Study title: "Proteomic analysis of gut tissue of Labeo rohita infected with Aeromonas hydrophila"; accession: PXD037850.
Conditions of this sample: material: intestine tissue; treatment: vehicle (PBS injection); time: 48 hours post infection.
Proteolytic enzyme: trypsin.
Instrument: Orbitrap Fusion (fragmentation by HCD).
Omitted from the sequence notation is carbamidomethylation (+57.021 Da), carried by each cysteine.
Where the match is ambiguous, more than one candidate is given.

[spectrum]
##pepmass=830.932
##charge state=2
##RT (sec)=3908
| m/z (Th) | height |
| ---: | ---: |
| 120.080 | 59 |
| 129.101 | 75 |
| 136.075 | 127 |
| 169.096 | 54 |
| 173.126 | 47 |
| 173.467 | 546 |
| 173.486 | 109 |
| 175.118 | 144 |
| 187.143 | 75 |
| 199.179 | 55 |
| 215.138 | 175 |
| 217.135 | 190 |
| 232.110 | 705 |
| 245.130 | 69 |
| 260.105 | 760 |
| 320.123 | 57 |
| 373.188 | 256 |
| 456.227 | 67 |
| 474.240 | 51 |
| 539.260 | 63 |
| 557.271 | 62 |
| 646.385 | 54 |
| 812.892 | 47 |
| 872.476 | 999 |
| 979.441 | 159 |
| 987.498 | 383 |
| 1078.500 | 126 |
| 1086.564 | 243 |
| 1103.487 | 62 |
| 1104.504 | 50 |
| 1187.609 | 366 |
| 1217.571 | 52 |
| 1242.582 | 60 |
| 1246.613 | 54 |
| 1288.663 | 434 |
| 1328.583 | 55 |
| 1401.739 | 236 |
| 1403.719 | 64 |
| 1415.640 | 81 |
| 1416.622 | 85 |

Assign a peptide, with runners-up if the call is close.
- CVLTTVDPETGVITR | secure, 99%

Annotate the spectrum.
175.118 = y1, 187.143 = internal LT-CO, 215.138 = internal LT, 232.110 = a2, 260.105 = b2, 373.188 = b3, 456.227 = b4-H2O, 474.240 = b4, 557.271 = b5-H2O, 646.385 = y6, 872.476 = y8, 987.498 = y9, 1086.564 = y10, 1187.609 = y11, 1288.663 = y12, 1401.739 = y13

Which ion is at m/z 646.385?
m/z: 646.385 | Ion: y6 | Description: the last 6 residues (TGVITR), charge 1+

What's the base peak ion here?
It is y8 at m/z 872.476: the last 8 residues (PETGVITR), charge 1+.

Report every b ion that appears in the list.
b2, b3 and b4.

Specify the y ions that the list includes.
y1, y6, y8, y9, y10, y11, y12 and y13.